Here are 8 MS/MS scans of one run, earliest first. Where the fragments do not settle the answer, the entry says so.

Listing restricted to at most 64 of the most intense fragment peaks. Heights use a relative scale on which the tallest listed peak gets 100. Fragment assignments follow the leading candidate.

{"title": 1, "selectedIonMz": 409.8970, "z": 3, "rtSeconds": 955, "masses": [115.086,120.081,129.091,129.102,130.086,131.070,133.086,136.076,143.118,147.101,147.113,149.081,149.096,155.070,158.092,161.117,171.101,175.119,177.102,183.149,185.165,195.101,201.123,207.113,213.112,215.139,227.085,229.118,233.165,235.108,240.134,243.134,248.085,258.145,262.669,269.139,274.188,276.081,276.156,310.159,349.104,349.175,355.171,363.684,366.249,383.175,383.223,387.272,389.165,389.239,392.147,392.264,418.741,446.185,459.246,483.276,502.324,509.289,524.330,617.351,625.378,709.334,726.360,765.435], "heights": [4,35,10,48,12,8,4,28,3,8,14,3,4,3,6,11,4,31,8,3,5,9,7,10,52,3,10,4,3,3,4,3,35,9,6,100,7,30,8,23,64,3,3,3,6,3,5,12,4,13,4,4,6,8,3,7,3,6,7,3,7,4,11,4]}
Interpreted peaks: y1 147.113 | y2 276.156 | y3 389.239 | y4 502.324 | y5 617.351 | b2 483.276 | b4 726.360 | b4^2+ 363.684 | y1-H2O 129.102 | y1-NH3 130.086 | y2-H2O 258.145 | b4-NH3 709.334 | b4-NH3^2+ 355.171
Proposed peptide: K(+226.08)KQDILEK (0.30); else KK(+226.08)QDILEK (0.10)
The peaks do not settle the modification site.

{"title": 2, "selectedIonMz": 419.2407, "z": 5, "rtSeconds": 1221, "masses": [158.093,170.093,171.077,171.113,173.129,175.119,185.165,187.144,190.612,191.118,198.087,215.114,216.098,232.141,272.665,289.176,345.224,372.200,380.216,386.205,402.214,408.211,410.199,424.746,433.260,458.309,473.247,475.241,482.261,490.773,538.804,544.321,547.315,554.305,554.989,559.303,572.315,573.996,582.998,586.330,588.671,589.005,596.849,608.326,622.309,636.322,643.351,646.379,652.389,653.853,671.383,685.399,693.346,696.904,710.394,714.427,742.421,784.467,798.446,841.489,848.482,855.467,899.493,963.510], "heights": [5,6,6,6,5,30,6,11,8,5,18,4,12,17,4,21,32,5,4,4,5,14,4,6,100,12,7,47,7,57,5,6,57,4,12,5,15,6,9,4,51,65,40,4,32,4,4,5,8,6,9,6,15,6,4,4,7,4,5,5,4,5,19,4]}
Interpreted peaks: y1 175.119 | y2 232.141 | y3 345.224 | y4 458.309 | y6 652.389 | y8^2+ 433.260 | y8^3+ 289.176 | y9^2+ 490.773 | y10^2+ 547.315 | y11^2+ 596.849 | y12^2+ 646.379 | y13^2+ 696.904 | y15^3+ 554.989 | y16^3+ 588.671 | b2 216.098 | y1-NH3 158.093 | y2-NH3 215.114 | y8-NH3 848.482 | y8-NH3^2+ 424.746 | y9-NH3 963.510 | y9-NH3^2+ 482.261 | y10-NH3^2+ 538.804 | b2-H2O 198.087 | int(GL) 171.113 | int(TNR) 372.200 | int(GLTN) 386.205 | int(GRGH) 408.211 | int(TNRT) 473.247 | y16^3+ isotope 589.005
Proposed peptide: (+57.02)-TGLTNRTVVIDGRGHLLGR (0.75)

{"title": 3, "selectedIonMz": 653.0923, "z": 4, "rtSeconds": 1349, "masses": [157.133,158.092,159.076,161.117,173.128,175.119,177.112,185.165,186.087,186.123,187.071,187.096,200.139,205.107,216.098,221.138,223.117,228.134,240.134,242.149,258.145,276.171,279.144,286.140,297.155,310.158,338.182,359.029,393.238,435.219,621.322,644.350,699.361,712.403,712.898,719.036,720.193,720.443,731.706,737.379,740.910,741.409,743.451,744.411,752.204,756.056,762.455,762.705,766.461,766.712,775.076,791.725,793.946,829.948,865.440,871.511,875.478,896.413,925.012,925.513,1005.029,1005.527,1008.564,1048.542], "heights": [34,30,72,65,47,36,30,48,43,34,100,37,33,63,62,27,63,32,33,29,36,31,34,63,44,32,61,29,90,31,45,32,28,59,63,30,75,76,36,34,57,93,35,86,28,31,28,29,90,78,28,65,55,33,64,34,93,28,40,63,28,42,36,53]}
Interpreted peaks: y7 743.451 | y8 871.511 | y9 1008.564 | y13^2+ 744.411 | y14^2+ 793.946 | y15^2+ 875.478 | y16^2+ 925.012 | y17^2+ 1005.029 | y18^2+ 1048.542 | y18^3+ 699.361 | y19^3+ 737.379 | y20^3+ 775.076 | b2 187.071 | b3 286.140 | y2-H2O 200.139 | a2 159.076 | a3 258.145 | y16^2+ isotope 925.513 | y17^2+ isotope 1005.527
Proposed peptide: DAVINSC(+57.02)VYVHQTLHQANARLAK selected as M+1 (0.99)
Elemental formula: C112H182N36O34S | Protein's organism: Drosophila melanogaster | Order not shown by the fragments: D1-A2, H11-L14, A17-K23

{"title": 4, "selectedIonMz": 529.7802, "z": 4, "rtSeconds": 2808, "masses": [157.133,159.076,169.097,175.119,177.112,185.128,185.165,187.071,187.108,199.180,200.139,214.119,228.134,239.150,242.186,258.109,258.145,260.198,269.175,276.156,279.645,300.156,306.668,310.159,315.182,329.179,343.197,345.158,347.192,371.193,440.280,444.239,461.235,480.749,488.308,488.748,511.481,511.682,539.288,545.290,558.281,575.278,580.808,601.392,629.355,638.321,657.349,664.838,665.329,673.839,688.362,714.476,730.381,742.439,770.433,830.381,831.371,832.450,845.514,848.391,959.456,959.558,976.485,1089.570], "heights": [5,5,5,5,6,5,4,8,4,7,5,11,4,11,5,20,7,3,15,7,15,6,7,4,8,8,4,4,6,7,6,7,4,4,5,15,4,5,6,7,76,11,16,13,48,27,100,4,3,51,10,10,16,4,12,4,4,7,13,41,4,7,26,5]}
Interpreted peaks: y2 276.156 | y3 347.192 | y4 461.235 | y5 575.278 | y6 688.362 | y7 848.391 | y8 976.485 | y8^2+ 488.748 | y9 1089.570 | y9^2+ 545.290 | y10^2+ 580.808 | y11^2+ 638.321 | y12^2+ 673.839 | y13^2+ 730.381 | b3 444.239 | b4 558.281 | b4^2+ 279.645 | b5 657.349 | b5^2+ 329.179 | b6 770.433 | y2-H2O 258.145 | y7-H2O 830.381 | y7-NH3 831.371 | y8-NH3 959.456 | y12-H2O^2+ 664.838 | y12-NH3^2+ 665.329 | a5 629.355 | a6 742.439 | int(LA-CO) 157.133 | int(AD-CO) 159.076 | int(LA) 185.128 | int(AD) 187.071 | int(IN-CO) 200.139 | int(NV) 214.119 | int(IN) 228.134 | int(LK) 242.186 | int(ADA) 258.109 | int(LAD) 300.156 | int(MNV) 345.158 | int(LADA) 371.193
Proposed peptide: (+57.02)-VRMNVLADALKC(+57.02)INNAEK (0.65); else VRM(+57.02)NVLADALKC(+57.02)INNAEK (0.05)
The peaks do not settle the modification site.

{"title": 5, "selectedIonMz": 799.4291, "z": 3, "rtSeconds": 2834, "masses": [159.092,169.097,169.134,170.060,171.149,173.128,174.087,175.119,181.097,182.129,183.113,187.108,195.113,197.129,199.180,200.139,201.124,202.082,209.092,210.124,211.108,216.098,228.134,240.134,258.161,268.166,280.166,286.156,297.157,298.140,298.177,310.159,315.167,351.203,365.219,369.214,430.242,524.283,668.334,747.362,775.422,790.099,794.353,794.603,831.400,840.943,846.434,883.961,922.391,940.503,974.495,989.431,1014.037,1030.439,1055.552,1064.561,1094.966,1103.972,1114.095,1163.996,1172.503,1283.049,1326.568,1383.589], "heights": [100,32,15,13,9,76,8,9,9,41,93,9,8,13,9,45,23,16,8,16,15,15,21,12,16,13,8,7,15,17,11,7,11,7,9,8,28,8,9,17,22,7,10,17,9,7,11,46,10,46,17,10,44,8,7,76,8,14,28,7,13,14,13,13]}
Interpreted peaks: y1 175.119 | y4 430.242 | y7 747.362 | y8 846.434 | y9 974.495 | y16^2+ 883.961 | y17^2+ 940.503 | y18^2+ 1014.037 | y19^2+ 1064.561 | y20^2+ 1114.095 | b2 169.097 | b3 268.166 | b4 369.214 | b14^2+ 775.422 | y19-H2O^2+ 1055.552 | b4-H2O 351.203 | int(PVT-H2O) 280.166 | int(PVT) 298.177
Proposed peptide: APVTFLSELRGHLQVTSEPGTR selected as M+1 (0.90)
Elemental formula: C105H171N31O33 | Order not shown by the fragments: A1-P2, S7-L13, T16-E18, P19-T21

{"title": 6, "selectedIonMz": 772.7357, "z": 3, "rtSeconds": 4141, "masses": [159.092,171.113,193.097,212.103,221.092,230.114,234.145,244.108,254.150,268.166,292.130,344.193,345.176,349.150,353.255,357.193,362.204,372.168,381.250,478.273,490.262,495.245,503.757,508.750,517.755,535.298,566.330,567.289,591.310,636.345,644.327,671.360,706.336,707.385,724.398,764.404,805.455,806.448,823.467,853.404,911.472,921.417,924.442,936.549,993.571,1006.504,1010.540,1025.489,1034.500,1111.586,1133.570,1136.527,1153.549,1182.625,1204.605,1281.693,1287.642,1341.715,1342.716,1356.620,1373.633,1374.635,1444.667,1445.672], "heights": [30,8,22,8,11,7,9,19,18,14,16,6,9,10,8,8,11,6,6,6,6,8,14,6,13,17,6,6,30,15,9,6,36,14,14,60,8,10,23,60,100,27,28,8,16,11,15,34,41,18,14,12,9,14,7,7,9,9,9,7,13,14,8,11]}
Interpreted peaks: y4 478.273 | y5 535.298 | y6 636.345 | y7 707.385 | y8 764.404 | y9 911.472 | y10 1010.540 | y11 1111.586 | y12 1182.625 | y13 1281.693 | b10 921.417 | b11 1034.500 | b11^2+ 517.755 | b12 1133.570 | b12^2+ 567.289 | b13 1204.605 | b11-H2O^2+ 508.750 | b14-H2O 1287.642 | b14-H2O^2+ 644.327 | a11 1006.504 | int(GAT-H2O) 212.103 | int(GAT) 230.114 | int(SFN) 349.150
Proposed peptide: GTGGRSSFNGIVATVFGATGFVGR selected as M+1 (0.90)
Elemental formula: C102H159N31O31 | Order not shown by the fragments: G1-G10, F21-R24

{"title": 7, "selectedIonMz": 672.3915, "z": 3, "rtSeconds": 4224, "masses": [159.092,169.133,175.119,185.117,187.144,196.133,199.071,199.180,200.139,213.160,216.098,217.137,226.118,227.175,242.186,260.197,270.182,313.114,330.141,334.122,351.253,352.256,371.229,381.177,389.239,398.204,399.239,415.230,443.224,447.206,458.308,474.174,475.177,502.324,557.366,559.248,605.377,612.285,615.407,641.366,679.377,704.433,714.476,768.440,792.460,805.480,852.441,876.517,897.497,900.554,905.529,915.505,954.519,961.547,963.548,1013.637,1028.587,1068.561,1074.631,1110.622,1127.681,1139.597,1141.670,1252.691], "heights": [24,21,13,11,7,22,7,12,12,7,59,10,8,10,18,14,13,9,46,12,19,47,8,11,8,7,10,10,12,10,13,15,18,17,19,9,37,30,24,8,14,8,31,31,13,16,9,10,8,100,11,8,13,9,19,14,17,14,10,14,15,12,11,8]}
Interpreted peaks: y5 557.366 | y6 704.433 | y7 805.480 | y8 876.517 | y9 963.548 | y10 1110.622 | b6 679.377 | b7 792.460 | y5-H2O^2+ 270.182
Proposed peptide: PKDPQILLFSATFPLTVK (0.90)
Elemental formula: C97H155N21O25 | Precursor error: +1.2 ppm | Protein's organism: Drosophila melanogaster | Order not shown by the fragments: P1-I6, P14-K18

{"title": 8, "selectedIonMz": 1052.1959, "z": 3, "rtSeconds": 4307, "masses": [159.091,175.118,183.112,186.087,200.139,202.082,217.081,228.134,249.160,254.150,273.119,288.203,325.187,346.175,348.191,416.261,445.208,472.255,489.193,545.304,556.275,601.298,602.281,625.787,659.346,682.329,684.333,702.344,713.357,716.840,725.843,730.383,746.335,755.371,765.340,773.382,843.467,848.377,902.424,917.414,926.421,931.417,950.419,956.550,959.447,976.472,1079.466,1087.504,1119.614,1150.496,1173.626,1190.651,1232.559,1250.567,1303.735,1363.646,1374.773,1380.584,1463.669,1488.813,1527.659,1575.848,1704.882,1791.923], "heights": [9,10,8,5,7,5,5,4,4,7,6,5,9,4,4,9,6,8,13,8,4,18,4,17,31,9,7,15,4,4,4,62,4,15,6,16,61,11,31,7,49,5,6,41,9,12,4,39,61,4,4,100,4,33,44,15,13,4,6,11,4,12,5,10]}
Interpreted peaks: y1 175.118 | y2 288.203 | y3 416.261 | y4 545.304 | y5 659.346 | y6 730.383 | y7 843.467 | y8 956.550 | y9 1119.614 | y10 1190.651 | y11 1303.735 | y12 1374.773 | y13 1488.813 | y14 1575.848 | y15 1704.882 | y16 1791.923 | b2 254.150 | b3 325.187 | b4 472.255 | b5 601.298 | b6 702.344 | b7 773.382 | b8 902.424 | b9 959.447 | b10 1087.504 | b11 1250.567 | b12 1363.646 | y6-NH3 713.357 | y10-NH3 1173.626 | b6-H2O 684.333 | b7-H2O 755.371 | b11-H2O 1232.559 | int(GQ) 186.087 | int(SN) 202.082 | int(SE) 217.081 | int(SNA) 273.119 | int(IAY) 348.191 | int(PAFE) 445.208
Proposed peptide: (+57.02)-VPAFETAEGQYLSESNAIAYLLANEQLR (0.70)

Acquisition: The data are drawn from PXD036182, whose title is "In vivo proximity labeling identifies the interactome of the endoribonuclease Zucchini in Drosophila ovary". Sample: Drosophila melanogaster. Sample conditions: material: ovary; genotype: transgenic Zucchini-TurboID; treatment: bait: Zucchini-TurboID; extract: streptavidin-enriched biotinylated peptides. Digestion was done with trypsin. MS instrument: Orbitrap Eclipse | fragmentation: HCD.